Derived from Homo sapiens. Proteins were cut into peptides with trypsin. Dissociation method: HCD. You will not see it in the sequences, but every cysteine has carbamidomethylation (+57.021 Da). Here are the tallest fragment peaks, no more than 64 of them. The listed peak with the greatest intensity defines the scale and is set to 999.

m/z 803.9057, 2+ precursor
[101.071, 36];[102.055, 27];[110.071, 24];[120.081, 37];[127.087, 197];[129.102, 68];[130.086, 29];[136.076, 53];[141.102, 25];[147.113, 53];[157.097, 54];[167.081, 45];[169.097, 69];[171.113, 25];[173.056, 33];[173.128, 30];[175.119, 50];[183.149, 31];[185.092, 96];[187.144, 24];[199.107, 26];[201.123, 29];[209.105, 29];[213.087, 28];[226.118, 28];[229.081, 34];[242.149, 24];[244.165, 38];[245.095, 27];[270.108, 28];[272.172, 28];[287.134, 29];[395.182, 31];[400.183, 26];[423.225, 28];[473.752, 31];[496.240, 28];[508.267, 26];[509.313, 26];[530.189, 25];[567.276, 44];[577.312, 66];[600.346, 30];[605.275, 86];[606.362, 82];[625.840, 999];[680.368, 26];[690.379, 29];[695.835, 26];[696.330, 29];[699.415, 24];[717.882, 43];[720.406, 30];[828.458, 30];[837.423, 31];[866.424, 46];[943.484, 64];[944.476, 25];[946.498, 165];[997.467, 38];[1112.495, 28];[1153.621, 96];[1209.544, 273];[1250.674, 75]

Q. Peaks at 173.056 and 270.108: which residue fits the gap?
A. gap=97.052; residue=proline (P); residue mass=97.053

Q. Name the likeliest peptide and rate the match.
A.
- (+43.01)-EPSPPIDEVINTPR - high

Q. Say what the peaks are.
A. 102.055 -> Imm-E, 173.056 -> b(1), 175.119 -> y(1), 270.108 -> b(2), 272.172 -> y(2), 423.225 -> internal PPID, 577.312 -> y(10)++, 600.346 -> y(5), 625.840 -> y(11)++, 699.415 -> y(6), 717.882 -> y(13)++, 828.458 -> y(7), 943.484 -> y(8), 1153.621 -> y(10), 1250.674 -> y(11)